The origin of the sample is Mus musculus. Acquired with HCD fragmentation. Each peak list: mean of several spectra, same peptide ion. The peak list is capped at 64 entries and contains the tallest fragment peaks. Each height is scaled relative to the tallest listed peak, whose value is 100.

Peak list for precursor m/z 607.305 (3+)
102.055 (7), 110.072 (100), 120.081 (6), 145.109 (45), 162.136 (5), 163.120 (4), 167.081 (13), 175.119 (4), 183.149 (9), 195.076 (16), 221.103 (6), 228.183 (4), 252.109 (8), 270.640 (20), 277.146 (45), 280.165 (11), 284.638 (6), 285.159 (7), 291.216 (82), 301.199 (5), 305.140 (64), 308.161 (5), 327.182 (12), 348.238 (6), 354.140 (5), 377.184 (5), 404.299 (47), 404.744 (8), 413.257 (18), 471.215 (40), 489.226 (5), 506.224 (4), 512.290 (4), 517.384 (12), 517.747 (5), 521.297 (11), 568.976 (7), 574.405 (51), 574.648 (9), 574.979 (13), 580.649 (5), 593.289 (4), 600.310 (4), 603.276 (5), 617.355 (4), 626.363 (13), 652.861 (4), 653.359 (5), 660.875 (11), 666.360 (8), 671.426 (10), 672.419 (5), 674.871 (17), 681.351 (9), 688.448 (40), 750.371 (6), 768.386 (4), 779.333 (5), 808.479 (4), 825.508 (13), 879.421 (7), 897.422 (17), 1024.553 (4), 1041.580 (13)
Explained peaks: y1 +K(itraq4) at 291.216 | y2 +I at 404.299 | y3 +L at 517.384 | y4 +G at 574.405 | y5 +N at 688.448 | y6 +H at 825.508 | y6^2 at 413.257 | y8 +SE at 1041.580 | y8^2 at 521.297 | y10^2 +PI at 626.363 | b1 +(itraq4)-C(cam) at 305.140 | b5 at 779.333 | y5-17 at 671.426 | y6-17 at 808.479 | y6-17^2 at 404.744 | y8-17 at 1024.553 | y8-18^2 at 512.290 | y10-18^2 at 617.355 | y11-98^2 at 660.875 | b3-98 at 471.215 | b5-98 at 681.351 | b6-98 at 768.386 | b7-98 at 897.422 | b8-98^2 at 517.747 | b10-98^2 at 603.276 | a1 at 277.146 | precursor-98^3 at 574.648 | int. HN at 252.109 | int. NGL at 285.159 | int. SEH at 354.140 | immonium E at 102.055 | immonium H at 110.072 | whole tag at 145.109 | precursor-98^3+i at 574.979 | y5-17+i at 672.419
Suggested sequence: (itraq4)-C(cam)PS(ph)PISEHNGLIK(itraq4)
Certainty: 99%
Bonds covered: 9 of 12
Species: Mus musculus
Order taken from the database: P2-S3, P4-I5, S6-E7